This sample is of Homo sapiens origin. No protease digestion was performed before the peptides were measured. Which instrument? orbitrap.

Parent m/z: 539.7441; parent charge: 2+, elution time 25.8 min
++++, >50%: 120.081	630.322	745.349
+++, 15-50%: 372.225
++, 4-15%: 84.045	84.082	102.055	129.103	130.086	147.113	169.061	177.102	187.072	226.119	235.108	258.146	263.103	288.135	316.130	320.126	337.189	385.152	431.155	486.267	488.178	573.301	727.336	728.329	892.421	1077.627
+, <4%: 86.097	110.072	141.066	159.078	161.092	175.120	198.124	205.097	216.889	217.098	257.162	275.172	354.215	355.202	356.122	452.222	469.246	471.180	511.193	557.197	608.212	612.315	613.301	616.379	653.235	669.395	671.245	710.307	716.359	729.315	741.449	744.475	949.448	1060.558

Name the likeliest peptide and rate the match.
EGFDGSNPQK
Posterior probability: 99%

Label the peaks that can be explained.
84.045,immonium E-18
84.082,immonium K-17
102.055,a1
120.081,immonium F
129.103,y1-18
130.086,y1-17
147.113,y1
159.078,a2
169.061,b2-18
177.102,internal GF-28
187.072,b2
198.124,internal PQ-28
205.097,internal GF
226.119,internal PQ
235.108,internal FD-28
257.162,y2-18
258.146,y2-17
263.103,internal FD
275.172,y2
316.130,b3-18
320.126,internal GFD
354.215,y3-18
355.202,y3-17
372.225,y3
431.155,b4-18
469.246,y4-17
486.267,y4
488.178,b5-18
573.301,y5
612.315,y6-18
613.301,y6-17
630.322,y6
727.336,y7-18
728.329,y7-17
745.349,y7
892.421,y8
949.448,y9

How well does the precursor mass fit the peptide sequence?
The mass error is +0.9 ppm, as the calculated m/z is 539.7436.

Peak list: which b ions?
b2.

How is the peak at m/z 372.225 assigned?
Assignment for m/z 372.225: y3, i.e. the last 3 residues (PQK), charge 1+.

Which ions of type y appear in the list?
y1, y2, y3, y4, y5, y6, y7, y8 and y9.